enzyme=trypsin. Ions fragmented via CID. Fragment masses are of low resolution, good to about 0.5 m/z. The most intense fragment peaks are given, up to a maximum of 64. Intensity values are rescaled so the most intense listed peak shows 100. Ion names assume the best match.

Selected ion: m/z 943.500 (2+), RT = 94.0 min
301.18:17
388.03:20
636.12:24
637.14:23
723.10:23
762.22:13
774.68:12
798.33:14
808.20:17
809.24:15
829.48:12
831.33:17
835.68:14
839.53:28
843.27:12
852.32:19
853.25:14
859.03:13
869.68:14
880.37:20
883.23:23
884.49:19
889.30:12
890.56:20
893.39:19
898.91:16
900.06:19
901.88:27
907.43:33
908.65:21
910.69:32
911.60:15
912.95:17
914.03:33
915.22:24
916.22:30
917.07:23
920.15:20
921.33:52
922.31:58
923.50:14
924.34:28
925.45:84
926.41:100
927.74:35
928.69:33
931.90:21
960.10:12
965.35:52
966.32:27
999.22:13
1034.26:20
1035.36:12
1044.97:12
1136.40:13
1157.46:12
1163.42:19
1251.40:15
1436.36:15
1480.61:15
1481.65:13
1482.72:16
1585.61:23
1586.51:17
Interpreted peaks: 388.03: y4, 723.10: y7 +STF, 852.32: y8 +E, 965.35: y9 +I, 774.68: y15^2+, 831.33: y16^2+ +L, 808.20: b8, 921.33: b9 +I, 1034.26: b10 +I, 1163.42: b11 +E, 1585.61: b15, 1480.61: b14-H2O, 636.12: y6 or b6, 966.32: y9 iso1, 1035.36: b10 iso1, 1481.65: b14-H2O iso1, 1586.51: b15 iso1
Rank 1: [Gln->pyro-Glu]-QLLINADGIIESTFSPGK [very strong]
PTMs: cyclisation to pyroglutamate on the N-terminus
Calculated mass: 1884.9833 Da
Backbone bonds with an ion: 8 of 17
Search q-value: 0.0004
Order not shown by the fragments: Q1-L2, I4-G8, S12-F14, P16-K18